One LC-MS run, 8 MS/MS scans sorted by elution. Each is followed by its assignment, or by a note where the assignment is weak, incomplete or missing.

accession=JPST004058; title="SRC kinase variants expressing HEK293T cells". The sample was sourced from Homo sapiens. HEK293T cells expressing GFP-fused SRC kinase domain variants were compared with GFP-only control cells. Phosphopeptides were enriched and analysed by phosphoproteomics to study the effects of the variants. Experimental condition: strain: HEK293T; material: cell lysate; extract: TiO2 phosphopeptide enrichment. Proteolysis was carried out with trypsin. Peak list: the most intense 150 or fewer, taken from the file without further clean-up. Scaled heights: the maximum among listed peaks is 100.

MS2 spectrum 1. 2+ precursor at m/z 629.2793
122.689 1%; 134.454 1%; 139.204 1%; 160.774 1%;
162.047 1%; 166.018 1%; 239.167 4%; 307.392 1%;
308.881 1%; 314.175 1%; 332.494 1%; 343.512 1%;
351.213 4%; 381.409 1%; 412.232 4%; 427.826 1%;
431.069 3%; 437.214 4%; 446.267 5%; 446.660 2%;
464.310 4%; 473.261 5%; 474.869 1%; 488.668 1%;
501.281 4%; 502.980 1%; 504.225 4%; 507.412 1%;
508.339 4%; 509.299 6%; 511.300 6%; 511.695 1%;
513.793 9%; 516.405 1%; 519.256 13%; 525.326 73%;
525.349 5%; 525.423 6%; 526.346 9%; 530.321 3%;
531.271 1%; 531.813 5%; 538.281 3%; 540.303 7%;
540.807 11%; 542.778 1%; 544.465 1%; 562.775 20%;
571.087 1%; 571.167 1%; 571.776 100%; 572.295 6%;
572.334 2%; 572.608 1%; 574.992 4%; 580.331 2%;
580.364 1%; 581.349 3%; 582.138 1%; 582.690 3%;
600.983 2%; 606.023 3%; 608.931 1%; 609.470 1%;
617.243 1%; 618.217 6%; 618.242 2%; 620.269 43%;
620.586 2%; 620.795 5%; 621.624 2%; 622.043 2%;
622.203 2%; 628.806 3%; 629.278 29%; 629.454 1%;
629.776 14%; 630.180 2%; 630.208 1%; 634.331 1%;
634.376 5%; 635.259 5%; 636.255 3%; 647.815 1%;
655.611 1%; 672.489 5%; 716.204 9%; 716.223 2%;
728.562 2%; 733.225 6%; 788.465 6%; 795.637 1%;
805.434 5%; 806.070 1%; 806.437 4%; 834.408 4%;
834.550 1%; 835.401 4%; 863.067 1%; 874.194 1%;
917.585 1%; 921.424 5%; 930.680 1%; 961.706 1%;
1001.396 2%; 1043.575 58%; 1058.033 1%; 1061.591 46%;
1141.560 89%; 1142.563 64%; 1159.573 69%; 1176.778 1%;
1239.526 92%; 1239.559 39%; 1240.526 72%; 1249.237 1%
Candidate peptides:
1) QKS(+79.97)QT(+79.97)PPRR (confidence 90%)
Modifications: phosphorylation on S3 and phosphorylation on T5 | From protein: Serine/arginine repetitive matrix protein 2 (SRRM2, Q9UQ35) | Protein's organism: Homo sapiens | Neutral mass: 1256.544 Da
Assignments:
- y4, 525.326
- parent-18^2, 620.269
- parent^2, 629.278
- parent^2+i, 629.776
- b5-98, 635.259
- b5-17, 716.204
- b5, 733.225
- y6, 834.408
- y7, 1001.396

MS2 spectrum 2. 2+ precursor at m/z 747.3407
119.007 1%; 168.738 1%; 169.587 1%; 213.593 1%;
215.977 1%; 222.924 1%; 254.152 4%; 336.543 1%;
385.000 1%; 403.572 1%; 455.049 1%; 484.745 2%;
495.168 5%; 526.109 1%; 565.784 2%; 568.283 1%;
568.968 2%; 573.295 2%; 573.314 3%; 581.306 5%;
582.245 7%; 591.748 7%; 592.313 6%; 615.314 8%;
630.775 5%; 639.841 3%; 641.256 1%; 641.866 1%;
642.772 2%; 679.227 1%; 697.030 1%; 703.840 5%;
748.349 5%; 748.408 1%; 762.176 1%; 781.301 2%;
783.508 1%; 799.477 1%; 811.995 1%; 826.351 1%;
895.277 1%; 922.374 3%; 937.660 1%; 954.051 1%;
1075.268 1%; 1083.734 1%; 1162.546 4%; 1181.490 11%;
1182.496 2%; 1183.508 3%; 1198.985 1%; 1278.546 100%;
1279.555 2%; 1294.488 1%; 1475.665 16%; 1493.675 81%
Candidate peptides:
1) SKPPYTDY(+79.97)VSTR (confidence 75%)
2) SKPPY(+79.97)TDYVSTR (confidence 10%)
Positional isomers that this scan does not fully resolve.
Neutral mass: 1492.667 Da
Assignments for the leading candidate:
- b5, 573.295
- y9-18^2, 582.245
- y10-18^2, 630.775
- y9, 1181.490
- y9+i, 1182.496
- y9+2i, 1183.508
- y10, 1278.546
- y10+i, 1279.555
- parent, 1493.675

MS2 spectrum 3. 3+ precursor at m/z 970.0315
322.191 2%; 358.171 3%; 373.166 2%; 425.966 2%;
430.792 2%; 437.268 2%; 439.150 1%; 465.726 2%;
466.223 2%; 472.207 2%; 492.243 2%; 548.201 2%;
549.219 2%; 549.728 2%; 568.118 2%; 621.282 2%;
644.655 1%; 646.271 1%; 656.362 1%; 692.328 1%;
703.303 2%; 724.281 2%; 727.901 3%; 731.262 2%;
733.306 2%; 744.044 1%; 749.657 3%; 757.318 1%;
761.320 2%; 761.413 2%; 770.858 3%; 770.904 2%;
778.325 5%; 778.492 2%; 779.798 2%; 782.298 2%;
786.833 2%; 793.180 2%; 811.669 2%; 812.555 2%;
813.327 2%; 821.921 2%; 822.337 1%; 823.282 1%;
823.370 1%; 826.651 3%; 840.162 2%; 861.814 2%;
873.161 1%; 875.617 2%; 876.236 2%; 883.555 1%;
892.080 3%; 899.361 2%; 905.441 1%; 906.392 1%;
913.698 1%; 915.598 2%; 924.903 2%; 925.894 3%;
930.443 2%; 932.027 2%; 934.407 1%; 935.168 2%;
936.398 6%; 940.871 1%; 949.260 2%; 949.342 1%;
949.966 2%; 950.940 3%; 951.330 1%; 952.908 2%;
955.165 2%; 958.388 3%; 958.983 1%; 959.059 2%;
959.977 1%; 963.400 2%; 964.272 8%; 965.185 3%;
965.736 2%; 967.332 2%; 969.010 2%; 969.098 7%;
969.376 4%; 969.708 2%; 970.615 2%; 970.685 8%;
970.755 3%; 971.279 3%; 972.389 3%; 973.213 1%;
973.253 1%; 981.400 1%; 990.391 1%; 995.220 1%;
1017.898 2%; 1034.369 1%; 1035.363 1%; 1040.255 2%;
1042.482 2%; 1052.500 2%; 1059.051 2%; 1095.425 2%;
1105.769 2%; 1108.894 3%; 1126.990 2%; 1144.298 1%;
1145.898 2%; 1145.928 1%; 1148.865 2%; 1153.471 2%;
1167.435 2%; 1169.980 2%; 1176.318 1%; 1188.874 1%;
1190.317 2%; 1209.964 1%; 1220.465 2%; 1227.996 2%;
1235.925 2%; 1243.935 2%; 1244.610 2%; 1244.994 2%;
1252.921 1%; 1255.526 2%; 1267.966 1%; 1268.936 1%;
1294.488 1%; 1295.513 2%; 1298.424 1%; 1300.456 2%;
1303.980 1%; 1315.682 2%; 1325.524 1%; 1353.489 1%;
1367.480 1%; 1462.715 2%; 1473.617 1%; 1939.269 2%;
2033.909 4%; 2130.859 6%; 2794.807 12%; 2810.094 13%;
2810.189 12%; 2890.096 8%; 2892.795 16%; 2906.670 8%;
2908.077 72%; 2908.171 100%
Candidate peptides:
1) C(+57.02)TLPEHES(+79.97)PSQDIS(+79.97)DAC(+57.02)EAESTER (confidence 50%)
2) C(+57.02)T(+79.97)LPEHESPSQDIS(+79.97)DAC(+57.02)EAESTER (confidence 30%)
Positional isomers that this scan does not fully resolve.
Neutral mass: 2907.073 Da
Assignments for the leading candidate:
- y4, 492.243
- y5, 621.282
- y6, 692.328
- y12^2, 724.281
- b12^2, 731.262
- b14-98^2, 822.337
- b8-98, 936.398
- y8-18, 963.400
- y17-98^2, 972.389
- y8, 981.400
- b8, 1034.369
- b17-18^2, 1035.363
- b19-98^2, 1095.425
- b18^2, 1108.894
- y19-17^2, 1145.898
- y10, 1167.435
- b21-17^2, 1243.935
- y23-98^2, 1325.524
- b23^2, 1367.480
- parent, 2908.077

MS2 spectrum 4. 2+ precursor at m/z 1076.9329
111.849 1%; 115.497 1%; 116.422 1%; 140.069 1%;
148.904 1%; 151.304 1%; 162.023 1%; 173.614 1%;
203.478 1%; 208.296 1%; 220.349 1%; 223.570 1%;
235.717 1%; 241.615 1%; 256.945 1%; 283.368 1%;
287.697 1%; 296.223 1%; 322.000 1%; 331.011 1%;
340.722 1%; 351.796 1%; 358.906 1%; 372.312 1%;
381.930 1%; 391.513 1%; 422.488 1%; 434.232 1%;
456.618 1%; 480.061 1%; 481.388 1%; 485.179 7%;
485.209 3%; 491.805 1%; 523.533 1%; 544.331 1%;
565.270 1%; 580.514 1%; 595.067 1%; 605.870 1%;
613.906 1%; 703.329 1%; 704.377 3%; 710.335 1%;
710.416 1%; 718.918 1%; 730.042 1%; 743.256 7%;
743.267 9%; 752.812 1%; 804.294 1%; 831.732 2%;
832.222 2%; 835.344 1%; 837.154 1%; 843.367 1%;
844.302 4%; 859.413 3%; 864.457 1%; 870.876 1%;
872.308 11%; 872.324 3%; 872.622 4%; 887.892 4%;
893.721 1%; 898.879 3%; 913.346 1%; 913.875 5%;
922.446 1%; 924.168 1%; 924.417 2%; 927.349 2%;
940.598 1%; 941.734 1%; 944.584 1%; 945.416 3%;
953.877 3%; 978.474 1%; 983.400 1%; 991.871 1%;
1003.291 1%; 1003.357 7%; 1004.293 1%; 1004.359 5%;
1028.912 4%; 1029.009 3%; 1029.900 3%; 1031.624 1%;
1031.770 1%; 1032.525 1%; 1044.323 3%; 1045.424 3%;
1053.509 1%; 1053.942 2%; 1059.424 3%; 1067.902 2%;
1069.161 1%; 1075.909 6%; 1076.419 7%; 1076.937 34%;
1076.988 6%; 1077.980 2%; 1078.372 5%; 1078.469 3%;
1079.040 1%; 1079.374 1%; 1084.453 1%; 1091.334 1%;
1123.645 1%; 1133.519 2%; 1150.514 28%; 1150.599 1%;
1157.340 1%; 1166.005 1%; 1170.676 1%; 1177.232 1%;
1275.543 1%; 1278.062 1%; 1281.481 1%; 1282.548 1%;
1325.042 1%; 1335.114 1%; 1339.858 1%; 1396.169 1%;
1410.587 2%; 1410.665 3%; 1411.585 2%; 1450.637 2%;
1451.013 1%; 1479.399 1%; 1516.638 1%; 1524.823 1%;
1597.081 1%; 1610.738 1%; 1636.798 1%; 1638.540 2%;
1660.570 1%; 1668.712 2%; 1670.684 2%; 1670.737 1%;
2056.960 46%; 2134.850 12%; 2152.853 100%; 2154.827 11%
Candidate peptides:
1) IY(+79.97)QEEEMPESGAGSEFNR (confidence 90%)
Modifications: phosphorylation on Y2 | From protein: General transcription factor IIF subunit 1 (GTF2F1, P35269) | Protein's organism: Homo sapiens | Neutral mass: 2151.851 Da
Assignments:
- b3, 485.179
- y4, 565.270
- b5, 743.267
- b6, 872.308
- y16^2, 898.879
- y9, 924.417
- b7, 1003.357
- b7+i, 1004.359
- parent^2, 1076.937
- y11, 1150.514
- y13, 1410.587
- y13+i, 1411.585
- parent, 2152.853

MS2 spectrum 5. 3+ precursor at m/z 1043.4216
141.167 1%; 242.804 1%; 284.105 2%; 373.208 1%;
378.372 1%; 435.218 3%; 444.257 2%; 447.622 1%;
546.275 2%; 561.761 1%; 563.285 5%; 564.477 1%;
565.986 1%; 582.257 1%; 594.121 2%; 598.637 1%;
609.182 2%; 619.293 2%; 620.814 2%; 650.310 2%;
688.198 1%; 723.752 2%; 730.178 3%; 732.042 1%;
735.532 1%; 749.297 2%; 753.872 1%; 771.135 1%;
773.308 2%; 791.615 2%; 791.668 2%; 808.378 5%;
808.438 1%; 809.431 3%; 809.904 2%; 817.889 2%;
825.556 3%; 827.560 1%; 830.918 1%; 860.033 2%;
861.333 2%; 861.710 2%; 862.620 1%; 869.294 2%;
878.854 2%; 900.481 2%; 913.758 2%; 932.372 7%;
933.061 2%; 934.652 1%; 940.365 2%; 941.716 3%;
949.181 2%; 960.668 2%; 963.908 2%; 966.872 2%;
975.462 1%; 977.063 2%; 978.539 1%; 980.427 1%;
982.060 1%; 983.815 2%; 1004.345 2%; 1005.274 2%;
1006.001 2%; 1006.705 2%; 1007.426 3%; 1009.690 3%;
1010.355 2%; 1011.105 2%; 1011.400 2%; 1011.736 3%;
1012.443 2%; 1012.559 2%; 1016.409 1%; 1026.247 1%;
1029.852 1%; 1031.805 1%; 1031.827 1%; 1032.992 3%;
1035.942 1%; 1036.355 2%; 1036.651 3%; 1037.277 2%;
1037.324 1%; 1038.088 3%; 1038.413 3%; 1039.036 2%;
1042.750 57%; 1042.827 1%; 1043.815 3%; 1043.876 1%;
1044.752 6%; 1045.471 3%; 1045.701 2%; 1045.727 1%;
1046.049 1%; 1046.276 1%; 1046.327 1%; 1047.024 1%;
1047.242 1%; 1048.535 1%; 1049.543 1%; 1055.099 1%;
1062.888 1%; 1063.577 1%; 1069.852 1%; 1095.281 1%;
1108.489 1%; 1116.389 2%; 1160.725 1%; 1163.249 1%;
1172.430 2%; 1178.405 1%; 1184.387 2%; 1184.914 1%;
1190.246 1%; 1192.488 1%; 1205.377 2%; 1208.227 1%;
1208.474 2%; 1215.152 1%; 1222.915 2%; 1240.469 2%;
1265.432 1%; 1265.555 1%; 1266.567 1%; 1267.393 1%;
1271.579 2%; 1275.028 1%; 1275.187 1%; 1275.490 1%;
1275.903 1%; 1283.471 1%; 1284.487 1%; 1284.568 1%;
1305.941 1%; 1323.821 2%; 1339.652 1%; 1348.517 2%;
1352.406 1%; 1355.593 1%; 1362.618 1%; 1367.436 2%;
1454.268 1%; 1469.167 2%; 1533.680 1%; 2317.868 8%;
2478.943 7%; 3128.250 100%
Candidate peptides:
1) STFVQSPADAC(+57.02)TPPDTSSAS(+79.97)EDEGS(+79.97)LRR (confidence 10%)
2) STFVQSPADAC(+57.02)TPPDTSS(+79.97)ASEDEGS(+79.97)LRR (confidence 10%)
3) STFVQSPADAC(+57.02)TPPDTS(+79.97)SASEDEGS(+79.97)LRR (confidence 10%)
4) STFVQSPADAC(+57.02)TPPDTSS(+79.97)AS(+79.97)EDEGSLRR (confidence 5%)
Positional isomers that this scan does not fully resolve.
Neutral mass: 3127.243 Da
Assignments for the leading candidate:
- b4, 435.218
- b5, 563.285
- b6, 650.310
- y16^2, 932.372
- y18^2, 1062.888
- b12, 1265.555
- b12+i, 1266.567
- y23^2, 1283.471
- y11-18, 1348.517
- b13, 1362.618
- y22, 2478.943
- parent, 3128.250

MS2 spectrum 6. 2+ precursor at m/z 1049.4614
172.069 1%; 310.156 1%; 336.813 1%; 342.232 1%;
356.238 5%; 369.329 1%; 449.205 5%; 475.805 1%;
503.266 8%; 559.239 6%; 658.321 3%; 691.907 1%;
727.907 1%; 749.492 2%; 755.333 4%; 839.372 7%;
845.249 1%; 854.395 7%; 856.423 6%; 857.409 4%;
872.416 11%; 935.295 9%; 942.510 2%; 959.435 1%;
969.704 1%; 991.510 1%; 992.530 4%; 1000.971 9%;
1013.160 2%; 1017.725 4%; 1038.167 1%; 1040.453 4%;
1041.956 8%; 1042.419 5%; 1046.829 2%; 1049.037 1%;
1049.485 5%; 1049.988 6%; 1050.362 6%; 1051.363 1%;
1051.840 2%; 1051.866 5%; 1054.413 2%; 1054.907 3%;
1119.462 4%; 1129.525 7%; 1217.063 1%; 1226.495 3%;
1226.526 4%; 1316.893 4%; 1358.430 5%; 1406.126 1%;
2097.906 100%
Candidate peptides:
1) NVSAGTQDVPSPPS(+79.97)DYVER (confidence 40%)
2) NVSAGTQDVPSPPSDY(+79.97)VER (confidence 15%)
Positional isomers that this scan does not fully resolve.
Neutral mass: 2096.908 Da
Assignments for the leading candidate:
- b7, 658.321
- b8-18, 755.333
- b9-18, 854.395
- b9, 872.416
- parent-18^2, 1040.453
- y8, 1042.419
- y10, 1226.495
- parent, 2097.906

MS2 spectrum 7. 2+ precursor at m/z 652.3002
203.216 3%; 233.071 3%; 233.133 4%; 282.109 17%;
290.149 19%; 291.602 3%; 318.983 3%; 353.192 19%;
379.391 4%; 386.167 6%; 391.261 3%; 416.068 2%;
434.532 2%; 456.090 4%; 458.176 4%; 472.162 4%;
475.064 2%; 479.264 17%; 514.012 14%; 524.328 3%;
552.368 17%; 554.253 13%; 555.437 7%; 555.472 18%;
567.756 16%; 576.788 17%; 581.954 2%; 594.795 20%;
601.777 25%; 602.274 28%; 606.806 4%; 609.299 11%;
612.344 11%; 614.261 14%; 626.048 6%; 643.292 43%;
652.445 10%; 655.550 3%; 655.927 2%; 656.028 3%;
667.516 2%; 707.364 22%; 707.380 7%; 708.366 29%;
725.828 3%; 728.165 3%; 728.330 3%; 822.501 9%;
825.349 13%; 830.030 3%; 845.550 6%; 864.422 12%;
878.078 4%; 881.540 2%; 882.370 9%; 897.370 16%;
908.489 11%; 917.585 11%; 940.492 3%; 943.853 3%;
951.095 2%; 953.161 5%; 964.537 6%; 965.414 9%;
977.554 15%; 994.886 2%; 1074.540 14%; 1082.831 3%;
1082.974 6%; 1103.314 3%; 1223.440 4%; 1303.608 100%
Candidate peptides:
1) TQS(+79.97)SLVEAFNK (confidence 50%)
2) TQSS(+79.97)LVEAFNK (confidence 25%)
3) T(+79.97)QSSLVEAFNK (confidence 10%)
Positional isomers that this scan does not fully resolve.
From protein: Zinc finger protein 687 (ZNF687, Q8N1G0) | Protein's organism: Homo sapiens | Neutral mass: 1302.586 Da
Assignments for the leading candidate:
- b4-98, 386.167
- y4, 479.264
- y10^2, 601.777
- y10^2+i, 602.274
- parent-18^2, 643.292
- y6, 707.380
- b7, 825.349

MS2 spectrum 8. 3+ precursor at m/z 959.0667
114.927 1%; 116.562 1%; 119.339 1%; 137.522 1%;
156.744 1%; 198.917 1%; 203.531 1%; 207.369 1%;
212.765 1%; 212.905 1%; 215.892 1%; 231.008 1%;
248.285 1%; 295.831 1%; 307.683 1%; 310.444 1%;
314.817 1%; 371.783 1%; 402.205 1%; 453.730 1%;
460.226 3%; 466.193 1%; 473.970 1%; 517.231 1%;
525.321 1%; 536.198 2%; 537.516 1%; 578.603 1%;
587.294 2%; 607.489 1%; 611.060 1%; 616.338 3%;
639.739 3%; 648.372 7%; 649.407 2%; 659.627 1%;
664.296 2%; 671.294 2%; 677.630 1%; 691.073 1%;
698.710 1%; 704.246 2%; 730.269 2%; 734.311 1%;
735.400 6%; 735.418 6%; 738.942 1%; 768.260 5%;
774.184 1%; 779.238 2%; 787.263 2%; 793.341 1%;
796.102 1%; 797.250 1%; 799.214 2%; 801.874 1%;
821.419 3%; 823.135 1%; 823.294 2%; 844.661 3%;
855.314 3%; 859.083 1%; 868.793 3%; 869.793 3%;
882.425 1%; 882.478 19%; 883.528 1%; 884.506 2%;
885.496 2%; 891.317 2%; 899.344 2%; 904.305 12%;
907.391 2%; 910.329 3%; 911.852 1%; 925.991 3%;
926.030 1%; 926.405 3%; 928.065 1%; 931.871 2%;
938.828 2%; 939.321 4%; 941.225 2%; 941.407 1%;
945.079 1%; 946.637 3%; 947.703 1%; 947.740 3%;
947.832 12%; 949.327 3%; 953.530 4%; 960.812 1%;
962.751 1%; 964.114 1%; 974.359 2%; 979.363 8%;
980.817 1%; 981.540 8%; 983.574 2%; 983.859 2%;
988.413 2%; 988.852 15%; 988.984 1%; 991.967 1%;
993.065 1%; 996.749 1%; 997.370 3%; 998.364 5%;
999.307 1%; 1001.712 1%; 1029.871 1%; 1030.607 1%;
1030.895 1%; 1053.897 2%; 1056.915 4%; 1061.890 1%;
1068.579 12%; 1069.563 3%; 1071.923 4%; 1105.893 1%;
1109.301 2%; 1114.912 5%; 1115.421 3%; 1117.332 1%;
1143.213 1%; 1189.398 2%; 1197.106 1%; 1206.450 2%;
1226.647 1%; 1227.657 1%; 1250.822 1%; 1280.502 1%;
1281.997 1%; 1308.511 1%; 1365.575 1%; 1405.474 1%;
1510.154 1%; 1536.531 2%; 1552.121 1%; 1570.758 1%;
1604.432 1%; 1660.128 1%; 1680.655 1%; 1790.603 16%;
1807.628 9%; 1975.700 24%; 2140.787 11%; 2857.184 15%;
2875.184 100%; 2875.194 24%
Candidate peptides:
1) S(+79.97)EDDSAKFDSNEEDSASVFSPSFGLK (confidence 40%)
2) SEDDS(+79.97)AKFDSNEEDSASVFSPSFGLK (confidence 25%)
3) SEDDSAKFDS(+79.97)NEEDSASVFSPSFGLK (confidence 20%)
Positional isomers that this scan does not fully resolve.
From protein: DNA topoisomerase 2-beta (TOP2B, Q02880) | Protein's organism: Homo sapiens | Neutral mass: 2874.178 Da
Assignments for the leading candidate:
- y6, 648.372
- y7, 735.400
- b16-98^2, 855.314
- b15^2, 868.793
- y8, 882.478
- b16^2, 904.305
- parent-98^3, 926.405
- b17-18^2, 938.828
- b17-17^2, 939.321
- b17^2, 947.832
- y9, 981.540
- b18-17^2, 988.852
- b18^2, 997.370
- b19-18^2, 1061.890
- y10, 1068.579
- b20-17^2, 1105.893
- b22^2, 1206.450
- y12, 1226.647
- y12+i, 1227.657
- b24^2, 1308.511
- b12, 1405.474
- b16-17, 1790.603
- b16, 1807.628
- b18-18, 1975.700
- b19, 2140.787
- parent, 2875.184